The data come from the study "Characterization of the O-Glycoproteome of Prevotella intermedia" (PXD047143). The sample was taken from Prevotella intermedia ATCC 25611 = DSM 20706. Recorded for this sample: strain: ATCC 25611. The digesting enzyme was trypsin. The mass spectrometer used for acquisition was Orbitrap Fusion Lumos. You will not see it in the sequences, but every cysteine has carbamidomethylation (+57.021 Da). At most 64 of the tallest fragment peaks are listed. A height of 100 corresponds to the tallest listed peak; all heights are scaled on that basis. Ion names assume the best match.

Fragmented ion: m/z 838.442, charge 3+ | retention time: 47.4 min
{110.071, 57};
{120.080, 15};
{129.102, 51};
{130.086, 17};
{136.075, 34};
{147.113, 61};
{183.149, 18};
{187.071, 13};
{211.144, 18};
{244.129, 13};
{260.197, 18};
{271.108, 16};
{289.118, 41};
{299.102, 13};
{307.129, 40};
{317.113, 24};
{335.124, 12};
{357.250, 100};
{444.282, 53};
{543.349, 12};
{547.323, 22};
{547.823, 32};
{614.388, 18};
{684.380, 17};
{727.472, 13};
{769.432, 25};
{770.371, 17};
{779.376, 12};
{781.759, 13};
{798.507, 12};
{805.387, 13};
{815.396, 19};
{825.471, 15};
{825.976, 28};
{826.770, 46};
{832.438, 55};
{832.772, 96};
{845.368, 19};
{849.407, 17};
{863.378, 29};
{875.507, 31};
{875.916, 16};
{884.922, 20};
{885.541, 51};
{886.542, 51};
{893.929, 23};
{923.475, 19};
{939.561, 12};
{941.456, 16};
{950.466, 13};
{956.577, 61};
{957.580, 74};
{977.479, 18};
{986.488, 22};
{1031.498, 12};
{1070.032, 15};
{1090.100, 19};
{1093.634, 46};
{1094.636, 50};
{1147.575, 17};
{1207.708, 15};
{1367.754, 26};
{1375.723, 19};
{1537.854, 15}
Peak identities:
147.113 → y1 +K
260.197 → y2 +L
357.250 → y3 +P
444.282 → y4 +S
543.349 → y5 +V
614.388 → y6 +A
727.472 → y7 +L
798.507 → y8 +A
885.541 → y9 +S
956.577 → y10 +A
1093.634 → y11 +H
547.323 → y11++
825.471 → y16++
779.376 → b13++
893.929 → b16++ +ASA
950.466 → b17++ +L
129.102 → y1-H2O
130.086 → y1-NH3
770.371 → b13-H2O++
849.407 → b15-H2O++
884.922 → b16-H2O++
941.456 → b17-H2O++
977.479 → b18-NH3++
1070.032 → b20-H2O++
832.438 → p-H2O+++
832.772 → p-NH3+++
183.149 → int PL-CO
187.071 → int GE
211.144 → int PL
244.129 → int DK
110.071 → Imm-H
136.075 → Imm-Y
825.976 → y16++ isotope
886.542 → y9 isotope
1094.636 → y11 isotope
Rank 1: [Carbamyl]-EYGEDKVIAVCIHASALAVSPLK 75%